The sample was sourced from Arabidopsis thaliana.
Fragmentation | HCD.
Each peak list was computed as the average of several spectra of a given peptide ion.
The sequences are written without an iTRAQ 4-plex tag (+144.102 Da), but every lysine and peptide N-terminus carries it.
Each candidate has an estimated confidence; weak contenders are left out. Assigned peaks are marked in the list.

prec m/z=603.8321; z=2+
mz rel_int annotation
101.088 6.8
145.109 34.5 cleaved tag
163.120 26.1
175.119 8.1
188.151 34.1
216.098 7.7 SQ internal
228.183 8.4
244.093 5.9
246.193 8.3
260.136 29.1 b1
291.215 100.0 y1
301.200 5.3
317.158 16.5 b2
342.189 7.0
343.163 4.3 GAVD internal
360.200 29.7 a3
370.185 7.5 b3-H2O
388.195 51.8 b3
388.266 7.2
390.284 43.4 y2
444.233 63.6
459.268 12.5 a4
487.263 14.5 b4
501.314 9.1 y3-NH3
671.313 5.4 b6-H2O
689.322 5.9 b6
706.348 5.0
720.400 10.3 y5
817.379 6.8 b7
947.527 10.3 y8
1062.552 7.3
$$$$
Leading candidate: N(deam)GAVDSQVK 0.99
Theoretical neutral mass: 1205.6496 Da
Intensity explained: 67%
From protein: Large ribosomal subunit protein uL2cz/uL2cy (rpl2-A, P56791)
Residues whose order the peaks leave open: D5-S6